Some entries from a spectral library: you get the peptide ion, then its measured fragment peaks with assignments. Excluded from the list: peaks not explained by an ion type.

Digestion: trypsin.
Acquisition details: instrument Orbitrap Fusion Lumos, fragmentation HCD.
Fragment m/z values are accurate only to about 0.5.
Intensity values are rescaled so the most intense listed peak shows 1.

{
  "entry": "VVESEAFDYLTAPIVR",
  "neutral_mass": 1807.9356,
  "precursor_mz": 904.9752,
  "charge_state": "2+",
  "ms2": [[171.1,0.474,"a(2)"],[175.1,0.146,"y(1)"],[199.1,0.496,"b(2)"],[328.2,0.362,"b(3)"],[484.4,0.773,"y(4)"],[485.4,0.179,"y(4) M+1"],[516.3,0.214,"a(5)"],[555.4,0.458,"y(5)"],[556.3,0.177,"y(5) M+1"],[615.3,0.135,"b(6)"],[656.4,0.878,"y(6)"],[657.4,0.330,"y(6) M+1"],[769.6,0.584,"y(7)"],[770.6,0.279,"y(7) M+1"],[932.6,0.842,"y(8)"],[933.6,0.468,"y(8) M+1"],[1047.6,0.952,"y(9)"],[1048.6,0.622,"y(9) M+1"],[1194.7,1.000,"y(10)"],[1195.7,0.751,"y(10) M+1"],[1265.7,0.809,"y(11)"],[1266.7,0.716,"y(11) M+1"],[1394.8,0.298,"y(12)"],[1395.8,0.230,"y(12) M+1"],[1481.8,0.431,"y(13)"],[1482.8,0.371,"y(13) M+1"],[1610.9,0.408,"y(14)"],[1611.9,0.372,"y(14) M+1"]]
}
Probability: 99%